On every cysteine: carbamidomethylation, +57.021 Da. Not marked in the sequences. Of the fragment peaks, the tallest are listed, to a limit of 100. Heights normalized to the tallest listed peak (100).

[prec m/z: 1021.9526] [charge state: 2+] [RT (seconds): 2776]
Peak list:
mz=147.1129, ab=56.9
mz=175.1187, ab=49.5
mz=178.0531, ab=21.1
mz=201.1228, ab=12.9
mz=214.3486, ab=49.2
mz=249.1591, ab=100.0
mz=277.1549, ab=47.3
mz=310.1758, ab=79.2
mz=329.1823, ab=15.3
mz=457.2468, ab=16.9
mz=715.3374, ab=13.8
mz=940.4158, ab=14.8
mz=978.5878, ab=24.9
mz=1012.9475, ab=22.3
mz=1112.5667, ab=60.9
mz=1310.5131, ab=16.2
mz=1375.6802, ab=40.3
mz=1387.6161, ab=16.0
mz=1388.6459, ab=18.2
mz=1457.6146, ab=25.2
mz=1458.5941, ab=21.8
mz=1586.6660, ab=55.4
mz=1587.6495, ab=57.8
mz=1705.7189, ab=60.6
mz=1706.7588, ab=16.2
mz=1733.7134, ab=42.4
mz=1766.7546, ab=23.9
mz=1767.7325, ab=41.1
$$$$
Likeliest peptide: YLSEYNGDRTEEEFYK
Probability: 99%
Modifications: none | Calculated mass: 2041.8905 Da | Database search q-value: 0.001 | Protein: Thioredoxin domain-containing protein (DPMN_031692, A0A9D4M3L0) | Order taken from the database: S3-Y5, N6-E11
Fragment annotation: 147.11: y1 | 310.18: y2 | 457.25: y3 | 715.34: y5 | 1387.62: y11 | 1766.75: y14 | 940.42: y15(2+) | 277.15: b2 | 1457.61: b12 | 1586.67: b13 | 1733.71: b14 | 249.16: a2 | 1012.95: precursor-18(2+) | 201.12: int. LS

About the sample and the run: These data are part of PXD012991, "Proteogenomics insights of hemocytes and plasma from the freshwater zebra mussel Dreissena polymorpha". Source species: Dreissena polymorpha. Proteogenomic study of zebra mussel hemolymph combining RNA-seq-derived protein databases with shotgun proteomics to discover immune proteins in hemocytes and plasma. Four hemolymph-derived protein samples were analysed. Digestion enzyme: trypsin. Mass spectrometer: Q Exactive.